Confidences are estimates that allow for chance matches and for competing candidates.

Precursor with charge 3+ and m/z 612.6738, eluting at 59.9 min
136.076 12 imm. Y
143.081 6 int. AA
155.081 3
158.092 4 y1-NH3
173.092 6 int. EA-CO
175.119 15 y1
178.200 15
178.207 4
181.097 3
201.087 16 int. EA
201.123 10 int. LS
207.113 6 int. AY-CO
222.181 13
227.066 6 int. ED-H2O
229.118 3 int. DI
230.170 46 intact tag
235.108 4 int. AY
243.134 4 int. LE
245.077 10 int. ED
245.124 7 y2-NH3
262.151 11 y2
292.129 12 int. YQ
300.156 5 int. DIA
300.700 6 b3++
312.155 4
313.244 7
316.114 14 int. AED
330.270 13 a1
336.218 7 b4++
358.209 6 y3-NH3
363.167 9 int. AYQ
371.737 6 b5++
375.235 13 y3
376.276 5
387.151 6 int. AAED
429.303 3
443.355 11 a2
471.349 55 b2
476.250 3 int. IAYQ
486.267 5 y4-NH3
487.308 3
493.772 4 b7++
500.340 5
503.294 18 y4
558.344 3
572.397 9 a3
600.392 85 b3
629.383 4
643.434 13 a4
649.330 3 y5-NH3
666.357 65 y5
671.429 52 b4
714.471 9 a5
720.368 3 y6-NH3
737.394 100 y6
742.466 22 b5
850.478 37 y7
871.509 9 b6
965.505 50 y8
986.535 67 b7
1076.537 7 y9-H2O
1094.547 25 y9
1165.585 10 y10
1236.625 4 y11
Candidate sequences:
1. K[TMT6plex]LEAAEDIAYQLSR | 90%
2. [TMT6plex]-KLEAAEDIAYQLSR | 5%
These differ only in where the modification sits.
Modifications: a TMT 6/10/11-plex tag on K1; Elemental formula: C78[13C]4H135N20[15N]O26; Calculated monoisotopic mass: 1834.9992 Da; Matched intensity: 93%; Cleavages seen: 12 of 13; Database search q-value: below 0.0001; Order not fixed by the main ion series: K1-L2

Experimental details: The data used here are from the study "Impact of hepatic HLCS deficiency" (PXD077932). Material from Mus musculus was analysed. The sample was digested using trypsin. The instrument in this experiment was Orbitrap Fusion Lumos; ions were fragmented by HCD.